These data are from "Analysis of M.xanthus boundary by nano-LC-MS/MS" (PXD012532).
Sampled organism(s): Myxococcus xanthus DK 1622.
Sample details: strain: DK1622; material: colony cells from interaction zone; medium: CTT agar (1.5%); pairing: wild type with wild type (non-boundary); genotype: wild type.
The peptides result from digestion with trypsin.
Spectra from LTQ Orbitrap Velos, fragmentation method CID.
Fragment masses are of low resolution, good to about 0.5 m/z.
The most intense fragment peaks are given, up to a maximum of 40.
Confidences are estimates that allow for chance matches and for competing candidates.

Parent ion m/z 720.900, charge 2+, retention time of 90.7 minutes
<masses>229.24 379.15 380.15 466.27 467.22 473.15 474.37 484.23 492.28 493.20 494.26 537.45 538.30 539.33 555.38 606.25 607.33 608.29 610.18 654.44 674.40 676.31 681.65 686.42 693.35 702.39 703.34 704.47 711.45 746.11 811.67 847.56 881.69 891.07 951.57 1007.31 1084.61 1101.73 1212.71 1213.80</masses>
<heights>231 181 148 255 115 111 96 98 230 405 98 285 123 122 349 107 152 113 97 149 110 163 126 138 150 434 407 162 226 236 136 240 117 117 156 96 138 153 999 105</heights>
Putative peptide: LILSGGLGGMGGAQPL, probability 85%; alternatively something unlisted, probability 15%
Modifications: none
Molecular formula: C63H109N17O19S
Calculated mass: 1439.7806 Da
Bond coverage: 5 of 15
From protein: Urocanate hydratase (hutU, Q1D4A7)
Order taken from the database: L1-G5, G6-L7, G9-A13, P15-L16
Assigned peaks:
ion	m/z
y(2)	229.24
b(5)-H2O	466.27
b(5)	484.23
b(7)	654.44
b(8)	711.45
b(13)	1084.61
b(14)	1212.71
b(14) isotope	1213.80